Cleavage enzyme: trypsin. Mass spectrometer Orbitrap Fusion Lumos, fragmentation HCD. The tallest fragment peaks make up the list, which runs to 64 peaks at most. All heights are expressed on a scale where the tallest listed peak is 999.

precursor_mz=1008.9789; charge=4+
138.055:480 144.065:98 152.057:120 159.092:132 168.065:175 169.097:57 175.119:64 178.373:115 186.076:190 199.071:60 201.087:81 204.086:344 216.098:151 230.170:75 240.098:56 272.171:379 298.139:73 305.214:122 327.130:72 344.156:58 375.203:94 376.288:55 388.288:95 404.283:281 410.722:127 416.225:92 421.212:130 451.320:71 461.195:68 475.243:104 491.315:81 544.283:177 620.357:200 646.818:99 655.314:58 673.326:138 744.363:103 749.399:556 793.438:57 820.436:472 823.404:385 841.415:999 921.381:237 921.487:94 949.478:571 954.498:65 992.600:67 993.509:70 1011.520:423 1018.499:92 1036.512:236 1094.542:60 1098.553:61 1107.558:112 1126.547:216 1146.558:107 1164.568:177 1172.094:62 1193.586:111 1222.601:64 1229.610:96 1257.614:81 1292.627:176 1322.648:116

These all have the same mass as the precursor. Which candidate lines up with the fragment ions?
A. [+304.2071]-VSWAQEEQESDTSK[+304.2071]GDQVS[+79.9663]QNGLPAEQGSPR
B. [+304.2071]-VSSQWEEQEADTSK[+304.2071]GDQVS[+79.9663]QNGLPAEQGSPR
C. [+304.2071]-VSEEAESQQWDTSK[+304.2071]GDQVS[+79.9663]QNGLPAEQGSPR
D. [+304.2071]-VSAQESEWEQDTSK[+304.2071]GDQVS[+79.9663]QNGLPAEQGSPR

Option C, [+304.2071]-VSEEAESQQWDTSK[+304.2071]GDQVS[+79.9663]QNGLPAEQGSPR. Tally of matched b and y ions: 16 for A, 16 for B, 23 for C and 16 for D.

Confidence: firm, 98%
Annotated peaks:
159.09  Imm-W
169.10  internal-PA
175.12  y1
201.09  internal-EA
216.10  internal-SQ
272.17  y2
298.14  internal-PAE
305.21  intact tag
344.16  internal-SQQ
376.29  a1
404.28  b1
416.23  y4
421.21  y8²⁺
491.32  b2
544.28  y5
620.36  b3
655.31  y6-H2O
673.33  y6
744.36  y7
749.40  b4
820.44  b5
823.40  y8-H2O
841.42  y8
921.49  a6
949.48  b6
954.50  y9
993.51  y10-H2O
1011.52  y10
1018.50  b7-H2O
1036.51  b7
1098.55  b14-H2O²⁺
1107.56  b14²⁺
1126.55  y18²⁺
1146.56  b8-H2O
1164.57  b8
1193.59  b16²⁺
1257.61  b17²⁺
1292.63  b9
1322.65  y13-H3PO4